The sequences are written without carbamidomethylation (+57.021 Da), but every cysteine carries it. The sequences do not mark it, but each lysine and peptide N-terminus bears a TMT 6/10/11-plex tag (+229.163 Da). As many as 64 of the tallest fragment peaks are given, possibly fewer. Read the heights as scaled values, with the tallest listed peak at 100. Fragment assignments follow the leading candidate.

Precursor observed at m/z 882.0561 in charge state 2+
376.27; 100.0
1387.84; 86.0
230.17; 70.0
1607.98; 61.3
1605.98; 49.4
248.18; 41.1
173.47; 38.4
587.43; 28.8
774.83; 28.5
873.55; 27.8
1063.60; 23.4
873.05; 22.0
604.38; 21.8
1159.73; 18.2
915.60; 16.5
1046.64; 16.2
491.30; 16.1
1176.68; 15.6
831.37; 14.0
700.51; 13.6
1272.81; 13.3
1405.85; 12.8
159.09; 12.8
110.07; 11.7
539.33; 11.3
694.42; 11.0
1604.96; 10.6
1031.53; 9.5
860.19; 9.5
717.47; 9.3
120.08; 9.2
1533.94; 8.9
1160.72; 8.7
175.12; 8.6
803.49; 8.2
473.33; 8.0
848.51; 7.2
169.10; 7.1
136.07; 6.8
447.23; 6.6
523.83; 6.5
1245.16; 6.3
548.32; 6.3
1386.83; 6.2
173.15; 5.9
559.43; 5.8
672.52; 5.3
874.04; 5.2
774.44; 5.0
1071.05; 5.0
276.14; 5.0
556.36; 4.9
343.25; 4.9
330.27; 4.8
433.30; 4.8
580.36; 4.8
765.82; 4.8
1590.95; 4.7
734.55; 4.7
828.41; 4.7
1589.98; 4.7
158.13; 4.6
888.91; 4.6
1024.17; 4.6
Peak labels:
  376.27 y1
  491.30 y2
  604.38 y3
  717.47 y4
  848.51 y5
  1063.60 y7
  1176.68 y8
  587.43 b1
  700.51 b2
  915.60 b4
  1046.64 b5
  523.83 b5++
  1159.73 b6
  580.36 b6++
  1272.81 b7
  1387.84 b8
  694.42 b8++
  559.43 a1
  672.52 a2
  873.05 p-H2O++
  873.55 p-NH3++
  230.17 whole tag
Proposed sequence: KLSQMILDK
Confidence in the match: near certain
Runners-up: none found
PTMs: only the fixed ones
Molecular formula: C71[13C]12H146N15[15N]3O20S
Calculated monoisotopic mass: 1762.0995 Da
Share of listed intensity explained: 53%
Bond coverage: 7 of 8
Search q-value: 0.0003
Protein: PCI domain-containing protein (CTHT_0005900, G0RY95)
Location: 364-372
Organism: Chaetomium thermophilum
Residues whose order the peaks leave open: S3-Q4

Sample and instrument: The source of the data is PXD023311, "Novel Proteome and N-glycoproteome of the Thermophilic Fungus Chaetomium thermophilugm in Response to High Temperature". The sample originates from Thermochaetoides thermophila. Sample conditions: strain: CGMCC 3.17990; material: mycelium; medium: CCM medium; time: 3 days growth; temperature: 30, 50 and 55 °C mixed in one TMT set; fraction: 7. The digestion used trypsin. MS2 spectra: HCD, acquired on Q Exactive Plus.